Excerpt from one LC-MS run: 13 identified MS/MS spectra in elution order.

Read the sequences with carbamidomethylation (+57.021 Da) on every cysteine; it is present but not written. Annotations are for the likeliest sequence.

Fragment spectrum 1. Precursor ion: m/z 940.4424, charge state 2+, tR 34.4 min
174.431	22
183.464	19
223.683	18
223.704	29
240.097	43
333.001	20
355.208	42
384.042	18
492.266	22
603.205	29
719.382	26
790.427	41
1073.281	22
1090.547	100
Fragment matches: y3 +HAK 355.208 | y4 +H 492.266 | y7 +GGL 719.382 | y8 +A 790.427 | y10 +NW 1090.547 | b2-NH3 240.097 | b5-NH3 603.205
Possible peptides:
#1 QQTDM[+15.9949]AVNWAGGLHHAK - 90%

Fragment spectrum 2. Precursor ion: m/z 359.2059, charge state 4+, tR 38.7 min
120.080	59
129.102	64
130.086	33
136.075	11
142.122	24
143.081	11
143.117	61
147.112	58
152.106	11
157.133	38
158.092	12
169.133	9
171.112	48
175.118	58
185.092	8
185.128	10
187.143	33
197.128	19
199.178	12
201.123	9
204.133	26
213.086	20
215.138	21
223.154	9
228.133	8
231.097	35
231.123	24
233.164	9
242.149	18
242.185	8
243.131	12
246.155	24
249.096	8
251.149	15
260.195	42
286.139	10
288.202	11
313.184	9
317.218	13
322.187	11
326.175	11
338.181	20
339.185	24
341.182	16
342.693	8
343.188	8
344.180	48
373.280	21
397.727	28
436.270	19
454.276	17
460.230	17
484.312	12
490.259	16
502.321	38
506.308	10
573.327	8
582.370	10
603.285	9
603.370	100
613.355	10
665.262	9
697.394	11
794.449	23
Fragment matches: y1 +K 147.112 | y2 +G 204.133 | y3 +L 317.218 | y4 +H 454.276 | y5 +K 582.370 | y6 +D 697.394 | y7 +P 794.449 | y7^2 397.727 | b2 +VA 171.112 | b3 +A 242.149 | y1-H2O 129.102 | y1-NH3 130.086 | a2 143.117 | internal GLD 286.139 | internal AALG 313.184 | internal PDK 341.182
Possible peptides:
#1 VAALGLDPDKHLGK - 99%

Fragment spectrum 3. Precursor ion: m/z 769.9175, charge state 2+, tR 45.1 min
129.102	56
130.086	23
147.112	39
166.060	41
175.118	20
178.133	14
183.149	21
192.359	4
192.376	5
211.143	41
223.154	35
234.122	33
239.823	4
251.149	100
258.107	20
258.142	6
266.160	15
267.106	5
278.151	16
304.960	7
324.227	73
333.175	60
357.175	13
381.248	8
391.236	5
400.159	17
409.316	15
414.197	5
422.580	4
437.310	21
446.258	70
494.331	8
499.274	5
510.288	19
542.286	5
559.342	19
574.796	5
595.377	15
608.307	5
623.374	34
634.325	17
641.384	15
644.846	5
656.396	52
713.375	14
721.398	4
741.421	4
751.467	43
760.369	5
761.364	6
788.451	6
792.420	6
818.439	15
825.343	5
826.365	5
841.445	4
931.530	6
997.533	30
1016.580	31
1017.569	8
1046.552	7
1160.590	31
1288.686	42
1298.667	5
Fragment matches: y1 +K 147.112 | y2 +M 278.151 | y3 +L 391.236 | y5 +NE 634.325 | y7 +AI 818.439 | y8 +I 931.530 | y9 +D 1046.552 | y10 +N 1160.590 | y11 +K 1288.686 | y11^2 644.846 | y12^2 +H 713.375 | b2 +LH 251.149 | b5 +KND 608.307 | b6 +I 721.398 | b9^2 +AIN 510.288 | y1-H2O 129.102 | y1-NH3 130.086 | a2 223.154 | internal INE 357.175 | internal NDIA 414.197
Possible peptides:
#1 LHKNDIAINELMK - 99%

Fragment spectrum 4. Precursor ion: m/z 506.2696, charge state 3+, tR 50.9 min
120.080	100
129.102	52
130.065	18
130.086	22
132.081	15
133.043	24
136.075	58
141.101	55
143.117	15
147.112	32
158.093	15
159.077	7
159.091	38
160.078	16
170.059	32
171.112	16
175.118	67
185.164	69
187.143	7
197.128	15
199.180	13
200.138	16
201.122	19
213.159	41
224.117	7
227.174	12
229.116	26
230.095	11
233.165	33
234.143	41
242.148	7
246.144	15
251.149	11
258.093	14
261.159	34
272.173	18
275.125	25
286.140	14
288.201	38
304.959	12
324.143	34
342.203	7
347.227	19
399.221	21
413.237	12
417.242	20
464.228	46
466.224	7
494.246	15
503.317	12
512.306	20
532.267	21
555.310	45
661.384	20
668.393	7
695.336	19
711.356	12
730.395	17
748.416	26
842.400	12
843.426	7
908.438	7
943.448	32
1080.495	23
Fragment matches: y1 +K 147.112 | y2 +S 234.143 | y3 +I 347.227 | y5 +GV 503.317 | y7 +GT 661.384 | y8 +S 748.416 | y9 +C 908.438 | b2 +VL 213.159 | b5 +LDA 512.306 | y1-H2O 129.102 | y1-NH3 130.086 | y10-H2O^2 494.246 | a2 185.164 | internal LLD 342.203 | internal LLDA 413.237 | Imm-C(cam) 133.043
Possible peptides:
#1 VLLDAPCSGTGVISK - 99%

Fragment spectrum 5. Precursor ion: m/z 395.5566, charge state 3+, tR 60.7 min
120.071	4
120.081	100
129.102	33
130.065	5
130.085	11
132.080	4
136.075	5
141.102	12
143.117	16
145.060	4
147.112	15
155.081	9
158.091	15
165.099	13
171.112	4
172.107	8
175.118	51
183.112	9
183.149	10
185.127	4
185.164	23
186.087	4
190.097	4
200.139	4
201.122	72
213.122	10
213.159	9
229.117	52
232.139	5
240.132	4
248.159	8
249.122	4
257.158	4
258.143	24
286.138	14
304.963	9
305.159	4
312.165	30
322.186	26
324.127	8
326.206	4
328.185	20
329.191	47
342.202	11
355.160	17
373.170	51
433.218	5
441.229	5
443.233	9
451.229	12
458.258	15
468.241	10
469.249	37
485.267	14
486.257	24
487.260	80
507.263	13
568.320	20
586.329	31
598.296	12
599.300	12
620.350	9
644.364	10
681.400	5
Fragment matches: y1 +R 175.118 | y2 +G 232.139 | y3 +P 329.191 | y3^2 165.099 | y5 +GT 487.260 | y6 +V 586.329 | b2 +SG 145.060 | b3 +I 258.143 | b4 +D 373.170 | b5 +I 486.257 | y1-NH3 158.091 | y3-NH3 312.165 | y5-H2O 469.249 | y6-H2O 568.320 | y7-H2O 681.400 | b3-H2O 240.132 | b4-H2O 355.160 | b5-H2O 468.241 | a5 458.258 | internal GI-CO 143.117 | internal PG 155.081 | internal GI 171.112 | internal LV-CO 185.164 | internal ID-CO 201.122 | internal LV 213.159 | internal ID 229.117 | internal GID 286.138 | internal IDI 342.202
Possible peptides:
#1 SGIDILVGTPGR - 99%

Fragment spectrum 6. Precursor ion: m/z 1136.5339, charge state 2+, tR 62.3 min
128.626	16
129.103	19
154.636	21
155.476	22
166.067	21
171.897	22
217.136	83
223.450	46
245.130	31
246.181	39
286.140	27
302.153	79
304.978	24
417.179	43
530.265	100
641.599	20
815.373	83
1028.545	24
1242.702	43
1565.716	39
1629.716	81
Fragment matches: y2 +VK 246.181 | y7 815.373 | y15 1629.716 | b2 +IM 245.130 | b3 +G 302.153 | b5 +LD 530.265 | y1-H2O 129.103 | a2 217.136 | internal GLD 286.140 | internal MGLD 417.179
Possible peptides:
#1 IMGLDLPDGGHLTHGYM[+15.9949]SDVK - 90%

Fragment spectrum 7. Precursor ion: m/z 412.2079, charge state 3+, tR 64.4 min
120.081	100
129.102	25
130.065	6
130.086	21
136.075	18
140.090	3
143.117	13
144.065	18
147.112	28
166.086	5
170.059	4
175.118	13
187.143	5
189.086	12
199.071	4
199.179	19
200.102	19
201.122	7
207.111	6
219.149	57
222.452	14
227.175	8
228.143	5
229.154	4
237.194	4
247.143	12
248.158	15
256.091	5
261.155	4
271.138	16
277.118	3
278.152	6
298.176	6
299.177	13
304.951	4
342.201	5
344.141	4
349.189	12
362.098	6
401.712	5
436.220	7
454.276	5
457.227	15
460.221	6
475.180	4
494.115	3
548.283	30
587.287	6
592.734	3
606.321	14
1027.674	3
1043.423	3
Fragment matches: y1 +K 147.112 | y2 +M 278.152 | y3 +A 349.189 | y5 +AQ 548.283 | b2 +LI 227.175 | b3 +D 342.201 | b4 +D 457.227 | y1-H2O 129.102 | y1-NH3 130.086 | y4-NH3 460.221 | a2 199.179 | internal AQA 271.138 | internal IDD 344.141 | internal DDM 362.098 | internal IDDM 475.180
Possible peptides:
#1 LIDDMVAQAMK - 99%

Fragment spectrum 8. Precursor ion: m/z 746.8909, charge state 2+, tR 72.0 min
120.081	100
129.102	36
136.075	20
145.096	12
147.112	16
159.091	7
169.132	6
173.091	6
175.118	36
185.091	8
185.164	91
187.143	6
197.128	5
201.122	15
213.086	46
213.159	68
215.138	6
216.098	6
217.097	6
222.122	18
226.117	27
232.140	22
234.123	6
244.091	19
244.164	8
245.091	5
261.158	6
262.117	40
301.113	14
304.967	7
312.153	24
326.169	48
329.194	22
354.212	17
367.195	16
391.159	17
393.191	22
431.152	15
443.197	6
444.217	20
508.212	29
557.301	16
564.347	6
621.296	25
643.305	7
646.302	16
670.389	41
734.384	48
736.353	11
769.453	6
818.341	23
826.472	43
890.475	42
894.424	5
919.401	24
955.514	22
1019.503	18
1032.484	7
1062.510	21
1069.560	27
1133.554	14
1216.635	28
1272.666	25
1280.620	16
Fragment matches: y1 +R 175.118 | y3 +AM[+15.9949] 393.191 | y4 +D 508.212 | y5 +I 621.296 | y6 +L 734.384 | y8 +GV 890.475 | y9 +E 1019.503 | y10 +N 1133.554 | y11 +F 1280.620 | b2 +LV 213.159 | y3-CH4SO 329.194 | y4-CH4SO 444.217 | y5-CH4SO 557.301 | y6-CH4SO 670.389 | y7-CH4SO 769.453 | y8-CH4SO 826.472 | y9-CH4SO 955.514 | y10-CH4SO 1069.560 | b6-NH3 643.305 | a2 185.164 | internal NEG 301.113 | internal FNE 391.159 | Imm-F 120.081
Possible peptides:
#1 LVFNEGVLIDAM[+15.9949]R - 99%

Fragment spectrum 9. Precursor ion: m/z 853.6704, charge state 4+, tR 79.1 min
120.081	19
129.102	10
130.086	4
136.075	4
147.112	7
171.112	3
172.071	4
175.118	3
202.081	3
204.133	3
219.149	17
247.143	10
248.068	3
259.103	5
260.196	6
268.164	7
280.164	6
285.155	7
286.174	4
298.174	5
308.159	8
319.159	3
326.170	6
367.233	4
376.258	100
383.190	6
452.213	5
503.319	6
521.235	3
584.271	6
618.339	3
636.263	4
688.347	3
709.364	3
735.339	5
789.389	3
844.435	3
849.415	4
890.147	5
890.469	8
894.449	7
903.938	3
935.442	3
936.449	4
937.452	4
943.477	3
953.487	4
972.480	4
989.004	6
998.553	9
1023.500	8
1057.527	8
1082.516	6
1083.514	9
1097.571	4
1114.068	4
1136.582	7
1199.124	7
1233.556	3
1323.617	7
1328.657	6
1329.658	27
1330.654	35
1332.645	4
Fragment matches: y1 +K 147.112 | y2 +L 260.196 | y5 +GSV 503.319 | y6 +D 618.339 | y8 +FE 894.449 | y9 +E 1023.500 | y10 +L 1136.582 | y16^2 903.938 | y17^2 +V 953.487 | y18^2 +A 989.004 | y19^2 +H 1057.527 | y20^2 +I 1114.068 | y22^2 +GL 1199.124 | y25^3 +GTI 890.147 | y26^3 +C 943.477 | y27^3 +S 972.480 | b3 +[-17.0265]-QTI 326.170 | b4 +G 383.190 | b6 +NS 584.271 | y1-H2O 129.102 | y1-NH3 130.086 | b3-H2O 308.159 | a3 298.174 | parent-NH3^4 849.415 | internal GNS 259.103 | internal IGN 285.155 | Imm-F 120.081
Possible peptides:
#1 [-17.0265]-QTIGNSCGTIGLIHAVANNQDKLEFEDGSVLK - 99%

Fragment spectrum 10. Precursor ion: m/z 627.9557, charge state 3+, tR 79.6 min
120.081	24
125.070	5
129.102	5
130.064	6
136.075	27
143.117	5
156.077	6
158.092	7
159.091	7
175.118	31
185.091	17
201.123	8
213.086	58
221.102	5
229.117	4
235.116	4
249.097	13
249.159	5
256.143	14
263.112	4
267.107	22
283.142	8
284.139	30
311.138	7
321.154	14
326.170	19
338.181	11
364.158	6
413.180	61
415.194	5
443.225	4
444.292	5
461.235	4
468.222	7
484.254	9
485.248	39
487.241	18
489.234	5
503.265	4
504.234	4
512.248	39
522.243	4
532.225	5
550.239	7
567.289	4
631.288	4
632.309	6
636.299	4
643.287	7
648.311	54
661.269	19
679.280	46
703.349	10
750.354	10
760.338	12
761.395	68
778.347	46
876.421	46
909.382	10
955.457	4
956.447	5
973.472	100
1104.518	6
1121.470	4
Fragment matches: y1 +R 175.118 | y2 +Y 338.181 | y3 +F 485.248 | y4 +Y 648.311 | y5 +L 761.395 | y6 +D 876.421 | y7 +P 973.472 | y7^2 487.241 | y8 +M 1104.518 | b2 +EH 267.107 | b3 +P 364.158 | b4 +W 550.239 | b5 +E 679.280 | b6 +V 778.347 | b7 +M 909.382 | b9 +PD 1121.470 | y1-NH3 158.092 | y2-NH3 321.154 | y3-NH3 468.222 | y4-NH3 631.288 | y7-H2O 955.457 | y7-NH3 956.447 | b2-H2O 249.097 | b4-H2O 532.225 | b5-H2O 661.269 | b6-H2O 760.338 | a4 522.243 | a6 750.354 | internal PD-CO 185.091 | internal EV-CO 201.123 | internal PD 213.086 | internal EV 229.117 | internal HP 235.116 | internal PW-CO 256.143 | internal YF-CO 283.142 | internal PW 284.139 | internal YF 311.138 | internal PDL 326.170 | internal PWE 413.180 | internal WEV 415.194 | internal PDLY 489.234 | internal PWEV 512.248 | internal PDLYF 636.299 | internal PWEVM 643.287 | Imm-F 120.081 | Imm-Y 136.075 | Imm-W 159.091
Possible peptides:
#1 EHPWEVMPDLYFYR - 99%

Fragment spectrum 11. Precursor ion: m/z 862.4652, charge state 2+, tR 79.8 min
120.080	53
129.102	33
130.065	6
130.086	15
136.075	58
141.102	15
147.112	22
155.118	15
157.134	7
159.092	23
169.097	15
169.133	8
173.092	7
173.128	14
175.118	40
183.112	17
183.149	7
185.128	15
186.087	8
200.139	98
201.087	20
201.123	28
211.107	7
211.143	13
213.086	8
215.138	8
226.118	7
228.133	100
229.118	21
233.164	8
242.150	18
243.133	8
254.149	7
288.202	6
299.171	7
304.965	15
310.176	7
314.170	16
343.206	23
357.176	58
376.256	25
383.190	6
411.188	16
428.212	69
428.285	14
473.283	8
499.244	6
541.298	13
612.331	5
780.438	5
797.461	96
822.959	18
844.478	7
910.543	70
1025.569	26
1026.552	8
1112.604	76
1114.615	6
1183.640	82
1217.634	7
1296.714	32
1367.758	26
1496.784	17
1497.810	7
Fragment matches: y1 +R 175.118 | y2 +L 288.202 | y4 +GQ 473.283 | y7 +PNL 797.461 | y8 +L 910.543 | y9 +D 1025.569 | y10 +S 1112.604 | y11 +A 1183.640 | y12 +L 1296.714 | y13 +A 1367.758 | b2 +NI 228.133 | b3 +E 357.176 | b4 +A 428.212 | b5 +L 541.298 | b6 +A 612.331 | y7-NH3 780.438 | b2-NH3 211.107 | b4-NH3 411.188 | a2 200.139 | internal AL-CO 157.134 | internal EA-CO 173.092 | internal LP-CO 183.149 | internal AL 185.128 | internal GQ 186.087 | internal EA 201.087 | internal DL-CO 201.123 | internal LP 211.143 | internal IE-CO 215.138 | internal DL 229.118 | internal QL 242.150 | internal IE 243.133 | internal LGQ 299.171 | internal IEA 314.170
Possible peptides:
#1 NIEALASDLPNLGQLR - 99%

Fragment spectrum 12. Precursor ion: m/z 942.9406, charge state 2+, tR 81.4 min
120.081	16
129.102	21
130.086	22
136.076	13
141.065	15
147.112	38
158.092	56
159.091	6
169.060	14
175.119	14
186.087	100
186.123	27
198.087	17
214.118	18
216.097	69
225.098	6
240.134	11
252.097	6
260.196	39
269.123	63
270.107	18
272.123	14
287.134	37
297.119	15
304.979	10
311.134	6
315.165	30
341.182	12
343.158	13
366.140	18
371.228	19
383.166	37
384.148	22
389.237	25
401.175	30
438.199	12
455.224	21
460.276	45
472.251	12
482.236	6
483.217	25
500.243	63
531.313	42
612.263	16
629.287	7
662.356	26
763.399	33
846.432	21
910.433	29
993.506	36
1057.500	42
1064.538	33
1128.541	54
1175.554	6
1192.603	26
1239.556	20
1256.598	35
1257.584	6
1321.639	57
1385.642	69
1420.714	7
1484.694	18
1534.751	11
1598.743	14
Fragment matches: y1 +K 147.112 | y2 +I 260.196 | y3 +E 389.237 | y4 +A 460.276 | y5 +A 531.313 | y6 +M 662.356 | y7 +T 763.399 | y8 +M[+15.9949] 910.433 | y9 +F 1057.500 | y10 +A 1128.541 | y11 +Q 1256.598 | y12 +E 1385.642 | y13 +V 1484.694 | y14 +N 1598.743 | b2 +NA 186.087 | b3 +T 287.134 | b4 +N 401.175 | b5 +V 500.243 | b6 +E 629.287 | y1-H2O 129.102 | y1-NH3 130.086 | y3-H2O 371.228 | y8-CH4SO 846.432 | y9-CH4SO 993.506 | y10-CH4SO 1064.538 | y11-CH4SO 1192.603 | y11-NH3 1239.556 | y12-CH4SO 1321.639 | y13-CH4SO 1420.714 | y14-CH4SO 1534.751 | b2-NH3 169.060 | b3-H2O 269.123 | b3-NH3 270.107 | b4-H2O 383.166 | b4-NH3 384.148 | b5-H2O 482.236 | b5-NH3 483.217 | b6-NH3 612.263 | a2 158.092 | a5 472.251 | internal NV-CO 186.123 | internal TN-H2O 198.087 | internal NV 214.118 | internal TN 216.097 | internal AAE 272.123 | internal TNV 315.165 | internal NVE 343.158 | Imm-F 120.081
Possible peptides:
#1 NATNVEQAFM[+15.9949]TMAAEIK - 98%

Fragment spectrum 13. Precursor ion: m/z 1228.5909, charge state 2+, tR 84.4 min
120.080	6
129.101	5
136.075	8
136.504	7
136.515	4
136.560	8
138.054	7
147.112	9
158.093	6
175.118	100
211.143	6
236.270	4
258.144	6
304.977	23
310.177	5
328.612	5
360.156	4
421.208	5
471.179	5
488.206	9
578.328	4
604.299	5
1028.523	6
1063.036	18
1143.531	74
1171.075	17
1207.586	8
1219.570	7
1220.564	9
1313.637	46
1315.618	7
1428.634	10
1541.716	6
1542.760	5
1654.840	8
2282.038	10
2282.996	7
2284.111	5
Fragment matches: y1 +R 175.118 | y6 604.299 | y12 1313.637 | y15 +LID 1654.840 | y18^2 +RQW 1063.036 | y20^2 +TD 1171.075 | b4 488.206 | b9 1143.531 | b20 2282.038 | y1-NH3 158.093 | b4-NH3 471.179 | parent-H2O^2 1219.570 | Imm-F 120.080 | Imm-Y 136.075
Possible peptides:
#1 DTDRQWLIDTLYAFNSGAVDR - 90%

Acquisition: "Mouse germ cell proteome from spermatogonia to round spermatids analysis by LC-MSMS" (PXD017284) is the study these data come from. Sampled organism(s): Mus musculus. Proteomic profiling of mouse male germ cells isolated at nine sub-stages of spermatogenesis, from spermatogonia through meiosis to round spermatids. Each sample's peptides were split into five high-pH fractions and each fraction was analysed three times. The sample: material: male germ cells; fraction: fraction 3. The protein sample was treated with trypsin for digestion. Instrument and fragmentation method: Q Exactive HF, HCD.